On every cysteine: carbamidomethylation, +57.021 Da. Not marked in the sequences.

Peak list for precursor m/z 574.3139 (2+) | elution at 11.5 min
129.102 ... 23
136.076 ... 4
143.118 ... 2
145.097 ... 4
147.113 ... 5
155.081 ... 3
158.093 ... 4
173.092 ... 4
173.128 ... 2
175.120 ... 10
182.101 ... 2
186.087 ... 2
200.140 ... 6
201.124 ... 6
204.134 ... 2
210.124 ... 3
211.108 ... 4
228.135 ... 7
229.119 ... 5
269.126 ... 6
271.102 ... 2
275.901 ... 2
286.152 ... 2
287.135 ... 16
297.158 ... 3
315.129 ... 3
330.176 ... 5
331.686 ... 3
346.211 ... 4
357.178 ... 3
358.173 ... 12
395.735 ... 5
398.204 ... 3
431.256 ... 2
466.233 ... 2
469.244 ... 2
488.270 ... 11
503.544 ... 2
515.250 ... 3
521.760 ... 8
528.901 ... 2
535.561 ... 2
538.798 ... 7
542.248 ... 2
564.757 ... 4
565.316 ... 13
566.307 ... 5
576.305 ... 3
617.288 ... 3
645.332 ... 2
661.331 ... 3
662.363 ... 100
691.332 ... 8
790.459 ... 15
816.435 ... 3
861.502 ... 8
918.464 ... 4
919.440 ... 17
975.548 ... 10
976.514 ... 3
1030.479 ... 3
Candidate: ATNAKPVYQR
Probability correct: 99%
PTMs: none; Chemical formula: C50H82N16O15; Mass error: -1.1 ppm; Matched intensity: 62%; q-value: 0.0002; Neutral mass: 1146.613 Da; Order not fixed by the main ion series: V7-Q9
Fragment ions:
y(5) 662.363
b(3) 287.135
y(6) 790.459
y(4) 565.316
b(4) 358.173
y(8) 2+ 488.270
y(8) 975.548
y(1) 175.120
y(7) 861.502
y(9) 2+ 538.798
b(3)-H2O 269.126
internal-AK 200.140
y(6) 2+ 395.735
a(4) 330.176
b(2) 173.092
y(1)-NH3 158.093
a(2) 145.097
Y immonium 136.076
y(5) 2+ 331.686
b(2)-H2O 155.081
y(7) 2+ 431.256
y(5)-NH3 645.332
y(2)-NH3 286.152
b(5)-NH3 469.244
internal-NA 186.087

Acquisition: Peptides were generated by digestion with trypsin. Tandem mass spectra were obtained on LTQ Orbitrap Elite by means of HCD fragmentation.